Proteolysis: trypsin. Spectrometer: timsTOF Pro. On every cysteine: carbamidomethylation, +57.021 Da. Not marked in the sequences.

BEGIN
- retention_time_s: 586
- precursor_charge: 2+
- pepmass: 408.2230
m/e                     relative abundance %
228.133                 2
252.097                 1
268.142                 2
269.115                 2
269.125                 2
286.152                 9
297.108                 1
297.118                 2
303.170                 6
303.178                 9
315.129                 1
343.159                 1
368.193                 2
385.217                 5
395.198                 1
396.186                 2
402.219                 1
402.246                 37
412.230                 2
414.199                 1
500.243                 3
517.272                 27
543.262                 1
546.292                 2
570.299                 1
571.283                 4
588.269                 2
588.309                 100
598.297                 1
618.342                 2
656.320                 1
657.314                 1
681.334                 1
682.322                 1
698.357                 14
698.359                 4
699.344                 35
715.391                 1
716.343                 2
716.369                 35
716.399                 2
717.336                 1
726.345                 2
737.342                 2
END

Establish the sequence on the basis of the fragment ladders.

The neutral mass calculated from the precursor m/z 408.2230 and charge 2+ is 814.431 Da.

The y series goes from the C-terminus, and its starting value is water plus a proton (19.018):
y2 303.178: +284.160 = a gap that may be Q + R (this step gives no order)
y3 402.246: +99.068 = V
y4 517.272: +115.026 = D
y5 588.309: +71.037 = A
y6 716.369: +128.060 = Q
From the final y ion to the whole peptide (MH+): 99.07 = V

Starting from a proton (1.007), the b series reads from the N-terminus:
b2 228.133: +227.126 = a gap that may be A + R, or L/I + N, or Q + V (this step gives no order)
b ion 414.199: +186.066 = a gap that may be W, or A + D, or E + G (this step gives no order)
(MH+ - H2O) less the final b ion: 383.23 = unidentified residues

These singly charged ions give only part of the sequence: VQADV[284.160].

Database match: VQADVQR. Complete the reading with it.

The gap of 284.160 is QR, calculated 284.160.
Whole peptide: calculated 814.430 Da, measured 814.431.

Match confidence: high, 99%
Ions assigned: 303.18 [y(2)]; 402.25 [y(3)]; 517.27 [y(4)]; 588.31 [y(5)]; 716.37 [y(6)]; 228.13 [b(2)]; 414.20 [b(4)]; 286.15 [y(2)-NH3]; 385.22 [y(3)-NH3]; 500.24 [y(4)-NH3]; 570.30 [y(5)-H2O]; 571.28 [y(5)-NH3]; 698.36 [y(6)-H2O]; 699.34 [y(6)-NH3]; 396.19 [b(4)-H2O]; 315.13 [QAD internal]; 343.16 [DVQ internal]